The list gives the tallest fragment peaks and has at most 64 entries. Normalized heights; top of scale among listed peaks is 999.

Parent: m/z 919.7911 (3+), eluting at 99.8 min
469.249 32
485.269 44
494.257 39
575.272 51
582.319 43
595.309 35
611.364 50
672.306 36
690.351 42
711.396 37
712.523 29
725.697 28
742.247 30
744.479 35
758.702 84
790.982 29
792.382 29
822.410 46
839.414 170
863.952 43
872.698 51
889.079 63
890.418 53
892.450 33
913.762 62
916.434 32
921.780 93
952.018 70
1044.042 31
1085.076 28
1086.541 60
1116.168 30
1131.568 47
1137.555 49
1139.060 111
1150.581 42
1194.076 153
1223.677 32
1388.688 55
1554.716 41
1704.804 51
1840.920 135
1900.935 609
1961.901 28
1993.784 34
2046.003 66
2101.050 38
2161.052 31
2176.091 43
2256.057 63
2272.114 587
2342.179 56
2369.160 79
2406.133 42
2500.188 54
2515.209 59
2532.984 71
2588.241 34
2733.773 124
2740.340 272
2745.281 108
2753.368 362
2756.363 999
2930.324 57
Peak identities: b5 485.269 | y5 575.272 | b6 582.319 | b8-NH3 822.410 | b8 839.414 | y8 890.418 | y10 1131.568 | y20(2+) 1194.076 | y12 1388.688 | y16-H2O 1900.935 | y18 2176.091 | y19-NH3 2256.057 | y20-H2O 2369.160 | y21 2500.188
Likeliest peptide: GISLNPEQW[Oxidation]SQLKEQISDIDDAVR - unlikely
Neutral mass: 2756.351 Da

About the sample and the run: organism=Homo sapiens. Sample details: material: esophageal biopsy. Proteins were digested with trypsin. Mass spectrometer: timsTOF Pro 2.